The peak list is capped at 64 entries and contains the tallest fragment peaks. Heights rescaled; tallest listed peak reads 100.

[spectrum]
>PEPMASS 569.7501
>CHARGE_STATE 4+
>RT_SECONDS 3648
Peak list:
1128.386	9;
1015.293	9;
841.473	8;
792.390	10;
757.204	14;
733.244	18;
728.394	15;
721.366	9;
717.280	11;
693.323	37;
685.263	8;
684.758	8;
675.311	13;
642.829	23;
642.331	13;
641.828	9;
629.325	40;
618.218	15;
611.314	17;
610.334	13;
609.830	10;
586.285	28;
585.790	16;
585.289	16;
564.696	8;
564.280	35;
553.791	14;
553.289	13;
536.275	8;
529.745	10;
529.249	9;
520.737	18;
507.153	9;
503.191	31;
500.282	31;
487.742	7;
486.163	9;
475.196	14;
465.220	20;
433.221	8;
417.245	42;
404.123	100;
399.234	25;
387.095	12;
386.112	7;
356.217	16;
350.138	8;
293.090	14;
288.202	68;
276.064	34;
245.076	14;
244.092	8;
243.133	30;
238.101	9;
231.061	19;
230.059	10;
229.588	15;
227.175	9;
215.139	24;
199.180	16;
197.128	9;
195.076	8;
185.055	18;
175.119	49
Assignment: C[Carbamidomethyl]DMVDDEELLELVEM[Oxidation]EIR with a sodium ion in place of a proton (+21.982 Da); the site is not settled
Confidence in the match: 0.90
Protein's organism: Acetivibrio thermocellus
Observed mass: 2274.971 Da
Peak assignments: 175.119 -> y1, 276.064 -> b2, 288.202 -> y2, 356.217 -> int(ELL), 399.234 -> y3-18, 417.245 -> y3, 500.282 -> y4-64, 564.280 -> y4, 585.289 -> y9^2, 585.790 -> y9^2 M+1, 629.325 -> y5-64, 675.311 -> y5-18, 693.323 -> y5, 728.394 -> y6-64, 792.390 -> y6, 841.473 -> y7-64

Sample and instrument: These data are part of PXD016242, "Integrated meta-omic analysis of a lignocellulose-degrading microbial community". Recorded for this sample: organism: SEM1b microbial consortium (Ruminiclostridium thermocellum, Coprothermobacter proteolyticus, Methanothermobacter thermautotrophicus and others); material: cells from culture; medium: spruce cellulose medium; time: 18 h. Digestion: trypsin. The measurements used Q Exactive as the mass spectrometer and HCD for fragmentation.